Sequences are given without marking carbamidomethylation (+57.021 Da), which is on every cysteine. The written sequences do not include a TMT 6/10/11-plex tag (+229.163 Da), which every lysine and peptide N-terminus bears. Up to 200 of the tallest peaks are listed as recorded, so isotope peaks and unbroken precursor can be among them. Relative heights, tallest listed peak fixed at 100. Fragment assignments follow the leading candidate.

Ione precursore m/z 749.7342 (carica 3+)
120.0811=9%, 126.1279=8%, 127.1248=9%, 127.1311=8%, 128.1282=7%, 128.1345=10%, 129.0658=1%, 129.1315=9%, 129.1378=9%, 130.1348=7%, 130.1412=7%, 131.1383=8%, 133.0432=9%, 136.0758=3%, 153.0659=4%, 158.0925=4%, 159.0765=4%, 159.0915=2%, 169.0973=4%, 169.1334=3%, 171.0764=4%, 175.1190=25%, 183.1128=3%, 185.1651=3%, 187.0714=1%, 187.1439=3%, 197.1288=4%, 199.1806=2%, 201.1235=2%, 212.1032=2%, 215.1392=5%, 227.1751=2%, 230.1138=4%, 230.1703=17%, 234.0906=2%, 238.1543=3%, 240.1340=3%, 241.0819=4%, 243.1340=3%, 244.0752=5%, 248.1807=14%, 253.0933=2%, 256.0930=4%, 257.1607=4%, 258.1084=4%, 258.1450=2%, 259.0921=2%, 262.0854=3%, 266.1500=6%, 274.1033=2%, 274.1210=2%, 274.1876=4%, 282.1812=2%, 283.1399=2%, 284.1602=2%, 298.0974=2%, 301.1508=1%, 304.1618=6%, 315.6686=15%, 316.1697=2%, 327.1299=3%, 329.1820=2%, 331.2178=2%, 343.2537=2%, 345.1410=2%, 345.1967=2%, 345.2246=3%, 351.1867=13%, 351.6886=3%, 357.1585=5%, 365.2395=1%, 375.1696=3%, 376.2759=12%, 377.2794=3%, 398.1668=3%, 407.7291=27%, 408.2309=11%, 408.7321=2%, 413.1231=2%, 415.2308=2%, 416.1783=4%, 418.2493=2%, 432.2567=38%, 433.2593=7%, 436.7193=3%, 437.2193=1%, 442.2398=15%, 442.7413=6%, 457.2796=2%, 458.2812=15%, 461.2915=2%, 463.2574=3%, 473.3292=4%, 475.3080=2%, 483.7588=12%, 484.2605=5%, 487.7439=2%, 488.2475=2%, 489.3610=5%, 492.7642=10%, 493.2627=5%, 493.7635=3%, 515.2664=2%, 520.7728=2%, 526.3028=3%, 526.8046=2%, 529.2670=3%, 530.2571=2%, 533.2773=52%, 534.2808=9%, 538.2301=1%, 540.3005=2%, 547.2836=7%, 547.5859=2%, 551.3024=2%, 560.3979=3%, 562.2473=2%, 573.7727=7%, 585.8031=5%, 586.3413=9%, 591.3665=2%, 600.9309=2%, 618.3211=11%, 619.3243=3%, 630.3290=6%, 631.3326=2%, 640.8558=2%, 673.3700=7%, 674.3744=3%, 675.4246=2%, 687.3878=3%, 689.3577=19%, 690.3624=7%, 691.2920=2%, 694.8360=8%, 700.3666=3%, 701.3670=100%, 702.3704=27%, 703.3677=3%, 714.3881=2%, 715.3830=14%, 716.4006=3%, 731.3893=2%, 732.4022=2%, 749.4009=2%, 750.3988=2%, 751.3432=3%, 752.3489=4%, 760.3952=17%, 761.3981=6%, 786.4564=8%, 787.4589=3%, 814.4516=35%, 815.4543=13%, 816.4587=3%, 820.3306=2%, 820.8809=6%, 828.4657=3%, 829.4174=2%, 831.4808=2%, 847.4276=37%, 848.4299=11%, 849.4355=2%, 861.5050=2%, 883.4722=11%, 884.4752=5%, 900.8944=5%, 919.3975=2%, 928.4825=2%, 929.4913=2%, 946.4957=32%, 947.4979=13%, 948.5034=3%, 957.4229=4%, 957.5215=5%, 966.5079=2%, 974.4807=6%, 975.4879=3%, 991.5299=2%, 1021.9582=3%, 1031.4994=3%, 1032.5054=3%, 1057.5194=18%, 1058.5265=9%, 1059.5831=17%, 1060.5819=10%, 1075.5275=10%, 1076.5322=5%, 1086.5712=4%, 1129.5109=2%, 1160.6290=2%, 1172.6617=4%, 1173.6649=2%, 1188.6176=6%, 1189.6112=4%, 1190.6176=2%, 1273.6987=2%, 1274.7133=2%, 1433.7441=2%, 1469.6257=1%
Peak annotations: 175.1190 [y(1) +R], 274.1876 [y(2) +V], 345.2246 [y(3) +A], 432.2567 [y(4) +S], 547.2836 [y(5) +D], 618.3211 [y(6) +A], 689.3577 [y(7) +A], 760.3952 [y(8) +A], 847.4276 [y(9) +S], 946.4957 [y(10) +V], 1059.5831 [y(11) +I], 1172.6617 [y(12) +L], 1433.7441 [y(14) +CT], 331.2178 [b(1) +T], 418.2493 [b(2) +S], 533.2773 [b(3) +D], 630.3290 [b(4) +P], 701.3670 [b(5) +A], 814.4516 [b(6) +L], 974.4807 [b(7) +C], 1075.5275 [b(8) +T], 1188.6176 [b(9) +L], 158.0925 [y(1)-NH3], 257.1607 [y(2)-NH3], 415.2308 [y(4)-NH3], 530.2571 [y(5)-NH3], 301.1508 [y(6)-NH3²⁺], 829.4174 [y(9)-H2O], 928.4825 [y(10)-H2O], 515.2664 [b(3)-H2O], 1057.5194 [b(8)-H2O], 673.3700 [a(5)], 786.4564 [a(6)], 159.0765 [int(SA)], 169.0973 [int(PA)], 187.0714 [int(AD)], 187.1439 [int(TL-CO)], 197.1288 [int(TL-H2O)], 199.1806 [int(LI-CO)], 212.1032 [int(SAA-H2O)], 215.1392 [int(TL)], 227.1751 [int(LI)], 230.1138 [int(SAA)], 234.0906 [int(CT-CO)], 240.1340 [int(VSA-H2O)], 244.0752 [int(CT-H2O)], 256.0930 [int(ADS-H2O)], 258.1084 [int(AAD)], 258.1450 [int(VSA)], 262.0854 [int(CT)], 274.1033 [int(ADS)], 274.1210 [int(LC)], 282.1812 [int(PAL)], 329.1820 [int(VSAA)], 345.1410 [int(AADS)], 357.1585 [int(LCT-H2O)], 375.1696 [int(LCT)], 133.0432 [imm(C(cam))], 230.1703 [tag ion], 126.1279 [tag reporter], 127.1248 [tag reporter], 127.1311 [tag reporter], 128.1282 [tag reporter], 128.1345 [tag reporter], 129.1315 [tag reporter], 129.1378 [tag reporter], 130.1348 [tag reporter], 130.1412 [tag reporter], 131.1383 [tag reporter], 433.2593 [y(4) M+1], 534.2808 [b(3) M+1], 619.3243 [y(6) M+1], 631.3326 [b(4) M+1], 674.3744 [a(5) M+1], 690.3624 [y(7) M+1], 702.3704 [b(5) M+1], 703.3677 [b(5) M+2], 761.3981 [y(8) M+1], 787.4589 [a(6) M+1], 815.4543 [b(6) M+1], 816.4587 [b(6) M+2], 848.4299 [y(9) M+1], 849.4355 [y(9) M+2], 929.4913 [y(10)-H2O M+1], 947.4979 [y(10) M+1], 948.5034 [y(10) M+2], 975.4879 [b(7) M+1], 1058.5265 [b(8)-H2O M+1], 1060.5819 [y(11) M+1], 1076.5322 [b(8) M+1], 1173.6649 [y(12) M+1], 1189.6112 [b(9) M+1], 1190.6176 [b(9) M+2]
Sequence: TSDPALCTLIVSAAADSAVR
Chance of being right: 0.99
Formula: C92[13C]4H164N25[15N]O33S | Monoisotopic mass: 2246.1779 Da | Share of listed intensity explained: 65% | Bonds covered: 19 of 19 | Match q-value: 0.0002 | Organism: Homo sapiens | Neutral mass: 2246.181 Da | Order taken from the database: none

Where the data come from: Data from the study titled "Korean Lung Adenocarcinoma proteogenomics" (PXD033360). Organism of origin: Homo sapiens. Sample details: material: lung tissue; clinical group: never-smoker lung adenocarcinoma without EGFR or ALK alteration; extract: tryptic peptides, high-pH reversed-phase fraction, global proteome; fraction: 17. The protease used was trypsin. How were the spectra acquired? On Q Exactive, using HCD.